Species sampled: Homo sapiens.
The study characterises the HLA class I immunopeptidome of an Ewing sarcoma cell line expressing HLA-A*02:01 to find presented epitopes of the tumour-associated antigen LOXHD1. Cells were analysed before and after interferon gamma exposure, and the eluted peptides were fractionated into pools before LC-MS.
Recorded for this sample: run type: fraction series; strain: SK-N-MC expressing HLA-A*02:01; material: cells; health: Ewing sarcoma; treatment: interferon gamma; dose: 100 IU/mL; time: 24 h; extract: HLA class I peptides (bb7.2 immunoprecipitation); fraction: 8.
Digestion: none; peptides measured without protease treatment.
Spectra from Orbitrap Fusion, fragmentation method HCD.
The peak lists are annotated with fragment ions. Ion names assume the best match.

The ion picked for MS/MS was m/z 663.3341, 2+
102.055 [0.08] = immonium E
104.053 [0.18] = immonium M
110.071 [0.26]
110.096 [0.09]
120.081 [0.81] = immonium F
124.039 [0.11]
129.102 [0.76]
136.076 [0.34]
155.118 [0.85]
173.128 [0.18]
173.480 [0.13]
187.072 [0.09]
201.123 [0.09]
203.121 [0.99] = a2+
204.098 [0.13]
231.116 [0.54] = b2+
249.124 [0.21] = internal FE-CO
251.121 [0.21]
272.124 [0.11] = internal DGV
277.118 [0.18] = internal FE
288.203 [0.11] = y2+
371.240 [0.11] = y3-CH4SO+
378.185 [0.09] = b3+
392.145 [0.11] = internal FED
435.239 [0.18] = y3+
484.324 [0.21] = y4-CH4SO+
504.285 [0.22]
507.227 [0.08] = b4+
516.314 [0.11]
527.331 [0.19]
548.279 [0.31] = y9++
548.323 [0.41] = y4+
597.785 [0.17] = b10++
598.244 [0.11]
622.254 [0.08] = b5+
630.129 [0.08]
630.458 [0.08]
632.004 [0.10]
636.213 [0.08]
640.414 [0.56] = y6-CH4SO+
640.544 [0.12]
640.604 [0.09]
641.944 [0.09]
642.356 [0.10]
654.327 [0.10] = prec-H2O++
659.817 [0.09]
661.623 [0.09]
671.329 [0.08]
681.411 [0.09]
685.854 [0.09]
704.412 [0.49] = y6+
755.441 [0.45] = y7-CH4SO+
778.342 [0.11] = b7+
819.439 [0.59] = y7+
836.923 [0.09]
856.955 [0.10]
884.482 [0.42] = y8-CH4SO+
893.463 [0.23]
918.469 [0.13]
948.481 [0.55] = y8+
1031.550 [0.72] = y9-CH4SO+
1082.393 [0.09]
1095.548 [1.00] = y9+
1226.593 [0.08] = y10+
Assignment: VMFEDGVLM[Oxidation]RL
Estimated probability: 99%
Other candidates: none
Intensity explained: 64%; Bond coverage: 9 of 10; Order taken from the database: G6-V7